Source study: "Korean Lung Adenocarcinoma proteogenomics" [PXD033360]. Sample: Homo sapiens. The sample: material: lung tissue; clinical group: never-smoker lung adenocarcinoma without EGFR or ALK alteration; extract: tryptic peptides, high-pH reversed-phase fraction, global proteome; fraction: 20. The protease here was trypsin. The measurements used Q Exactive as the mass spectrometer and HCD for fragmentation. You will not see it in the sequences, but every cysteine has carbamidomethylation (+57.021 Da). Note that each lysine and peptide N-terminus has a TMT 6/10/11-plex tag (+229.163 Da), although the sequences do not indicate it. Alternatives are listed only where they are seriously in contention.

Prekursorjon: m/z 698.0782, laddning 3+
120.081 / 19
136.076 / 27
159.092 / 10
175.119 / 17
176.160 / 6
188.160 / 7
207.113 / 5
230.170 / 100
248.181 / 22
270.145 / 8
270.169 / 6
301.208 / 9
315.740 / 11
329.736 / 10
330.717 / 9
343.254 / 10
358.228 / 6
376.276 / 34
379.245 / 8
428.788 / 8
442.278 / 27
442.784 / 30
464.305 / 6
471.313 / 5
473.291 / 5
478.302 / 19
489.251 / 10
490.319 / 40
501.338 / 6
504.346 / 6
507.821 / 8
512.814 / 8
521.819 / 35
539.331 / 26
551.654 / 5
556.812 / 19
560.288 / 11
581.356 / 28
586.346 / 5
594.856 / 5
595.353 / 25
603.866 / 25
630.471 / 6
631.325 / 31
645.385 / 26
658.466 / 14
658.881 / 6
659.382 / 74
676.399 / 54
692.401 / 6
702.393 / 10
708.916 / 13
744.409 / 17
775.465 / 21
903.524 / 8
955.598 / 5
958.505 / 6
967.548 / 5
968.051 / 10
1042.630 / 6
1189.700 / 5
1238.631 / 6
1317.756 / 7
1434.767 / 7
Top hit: AKPEASFQVWNK 99%
Modifications: only the fixed ones
Chemical formula: C89[13C]12H157N20[15N]3O24
Error: +2.0 ppm
Taxon: Homo sapiens
Stretches of unproven order: P3-E4
Matched peaks:
120.081 / 19 (Imm-F)
136.076 / 27 (?)
159.092 / 10 (Imm-W)
175.119 / 17 (?)
176.160 / 6 (?)
188.160 / 7 (?)
207.113 / 5 (?)
230.170 / 100 (intact tag)
248.181 / 22 (?)
270.145 / 8 (?)
270.169 / 6 (?)
301.208 / 9 (b1)
315.740 / 11 (?)
329.736 / 10 (b2^2)
330.717 / 9 (?)
343.254 / 10 (?)
358.228 / 6 (?)
376.276 / 34 (y1)
379.245 / 8 (?)
428.788 / 8 (?)
442.278 / 27 (?)
442.784 / 30 (b4^2)
464.305 / 6 (?)
471.313 / 5 (?)
473.291 / 5 (y2-NH3)
478.302 / 19 (b5^2)
489.251 / 10 (?)
490.319 / 40 (y2)
501.338 / 6 (?)
504.346 / 6 (?)
507.821 / 8 (?)
512.814 / 8 (b6-H2O^2)
521.819 / 35 (b6^2)
539.331 / 26 (?)
551.654 / 5 (?)
556.812 / 19 (?)
560.288 / 11 (?)
581.356 / 28 (?)
586.346 / 5 (b7-H2O^2)
594.856 / 5 (?)
595.353 / 25 (b7^2)
603.866 / 25 (?)
630.471 / 6 (a2)
631.325 / 31 (?)
645.385 / 26 (?)
658.466 / 14 (b2)
658.881 / 6 (?)
659.382 / 74 (b8^2)
676.399 / 54 (y3)
692.401 / 6 (parent-NH3^3)
702.393 / 10 (?)
708.916 / 13 (b9^2)
744.409 / 17 (?)
775.465 / 21 (y4)
903.524 / 8 (y5)
955.598 / 5 (b5)
958.505 / 6 (?)
967.548 / 5 (?)
968.051 / 10 (?)
1042.630 / 6 (b6)
1189.700 / 5 (b7)
1238.631 / 6 (?)
1317.756 / 7 (b8)
1434.767 / 7 (y10)